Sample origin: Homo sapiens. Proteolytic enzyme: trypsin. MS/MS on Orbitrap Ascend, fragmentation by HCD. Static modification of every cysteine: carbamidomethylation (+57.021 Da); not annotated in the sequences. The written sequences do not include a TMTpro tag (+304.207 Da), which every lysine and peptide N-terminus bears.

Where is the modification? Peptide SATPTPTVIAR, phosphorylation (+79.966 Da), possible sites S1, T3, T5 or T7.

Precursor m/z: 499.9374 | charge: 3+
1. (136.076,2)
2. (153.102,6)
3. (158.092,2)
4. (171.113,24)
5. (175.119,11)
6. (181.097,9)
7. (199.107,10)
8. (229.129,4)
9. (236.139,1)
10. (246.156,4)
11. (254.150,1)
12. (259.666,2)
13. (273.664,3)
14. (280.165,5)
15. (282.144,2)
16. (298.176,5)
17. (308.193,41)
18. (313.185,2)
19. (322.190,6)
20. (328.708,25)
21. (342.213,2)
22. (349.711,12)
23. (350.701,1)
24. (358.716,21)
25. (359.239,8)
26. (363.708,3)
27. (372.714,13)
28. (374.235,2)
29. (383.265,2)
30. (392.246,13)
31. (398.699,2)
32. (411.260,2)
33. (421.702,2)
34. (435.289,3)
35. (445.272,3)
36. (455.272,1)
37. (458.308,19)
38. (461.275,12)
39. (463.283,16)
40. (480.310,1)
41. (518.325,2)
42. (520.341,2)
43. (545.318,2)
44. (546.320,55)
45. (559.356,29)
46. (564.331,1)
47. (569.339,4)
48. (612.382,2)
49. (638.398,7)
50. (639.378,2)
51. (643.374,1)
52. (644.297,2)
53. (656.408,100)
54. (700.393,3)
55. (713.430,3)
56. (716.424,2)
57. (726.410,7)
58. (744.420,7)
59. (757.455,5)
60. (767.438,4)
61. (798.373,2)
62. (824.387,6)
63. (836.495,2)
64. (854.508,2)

The location is T3: SAT[+79.9663]PTPTVIAR. When tested against b1 at 392.246 and b2 at 463.283, the placement at T3 holds and the placement at S1 does not. Ion(s) b3 at 644.297, y7 at 757.455 and y8 at 854.508: match for T3, no match for T5. Ion evidence (y6²⁺ at 328.708, y5 at 559.356 and y6 at 656.408) fits T3, not T7.

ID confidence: high, 99%
What each peak is: y1-NH3 = 158.09, PT-CO internal = 171.11, y1 = 175.12, PT-H2O internal = 181.10, PT internal = 199.11, y2-NH3 = 229.13, y2 = 246.16, PTV-H2O internal = 280.17, PTV internal = 298.18, y6²⁺ = 328.71, y3-NH3 = 342.21, y3 = 359.24, b1 = 392.25, PTVI internal = 411.26, a2 = 435.29, b2-H2O = 445.27, y4 = 458.31, b2 = 463.28, b3-H3PO4 = 546.32, y5 = 559.36, y6-H2O = 638.40, y6-NH3 = 639.38, b4-H3PO4 = 643.37, b3 = 644.30, y6 = 656.41, b5-H3PO4 = 744.42, y7 = 757.46, b5-H2O = 824.39, y8-H2O = 836.50, y8 = 854.51